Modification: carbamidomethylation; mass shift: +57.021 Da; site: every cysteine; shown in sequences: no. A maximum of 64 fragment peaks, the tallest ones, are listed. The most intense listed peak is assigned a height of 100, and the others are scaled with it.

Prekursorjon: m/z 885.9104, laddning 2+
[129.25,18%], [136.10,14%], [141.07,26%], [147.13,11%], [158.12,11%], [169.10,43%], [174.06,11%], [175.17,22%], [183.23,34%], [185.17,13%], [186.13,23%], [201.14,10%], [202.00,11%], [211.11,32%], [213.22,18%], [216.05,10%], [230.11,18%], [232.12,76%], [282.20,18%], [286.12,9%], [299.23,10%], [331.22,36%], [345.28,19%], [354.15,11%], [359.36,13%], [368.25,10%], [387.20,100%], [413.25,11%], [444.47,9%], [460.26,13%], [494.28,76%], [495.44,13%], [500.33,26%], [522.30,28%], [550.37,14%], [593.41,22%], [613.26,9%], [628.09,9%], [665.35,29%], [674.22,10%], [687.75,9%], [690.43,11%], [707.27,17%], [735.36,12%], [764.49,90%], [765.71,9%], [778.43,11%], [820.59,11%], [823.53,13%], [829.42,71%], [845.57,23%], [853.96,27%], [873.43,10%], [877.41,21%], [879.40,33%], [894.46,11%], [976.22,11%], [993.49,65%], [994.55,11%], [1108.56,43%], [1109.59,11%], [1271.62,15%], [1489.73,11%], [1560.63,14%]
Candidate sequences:
#1 IPAW[+31.9898]YDNDGNVYVGR (highly likely)
Modifications: dioxidation on W4
Calculated monoisotopic mass: 1769.8009 Da
Precursor mass error: +3.0 ppm
Intensity explained: 54%
Cleavages seen: 14 of 14
Order not fixed by the main ion series: none
Fragment assignments:
- 136.10: immonium Y
- 158.12: y1-NH3
- 175.17: y1
- 183.23: a2
- 211.11: b2
- 232.12: y2
- 282.20: b3
- 331.22: y3
- 494.28: y4
- 495.44: y4 13C
- 500.33: b4
- 593.41: y5
- 690.43: y6-NH3
- 707.27: y6
- 764.49: y7
- 778.43: b6
- 829.42: y14++
- 879.40: y8
- 993.49: y9
- 994.55: y9 13C
- 1108.56: y10
- 1109.59: y10 13C
- 1271.62: y11
- 1489.73: y12
- 1560.63: y13

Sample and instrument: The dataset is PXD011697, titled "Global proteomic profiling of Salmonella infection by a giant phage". The sample under study is from Salmonella phage SPN3US. Conditions of this sample: material: cells; medium: M9CA medium with glucose. Digestion enzyme: trypsin. Recorded on Orbitrap Fusion Lumos. Fragment tolerance: 0.5 m/z.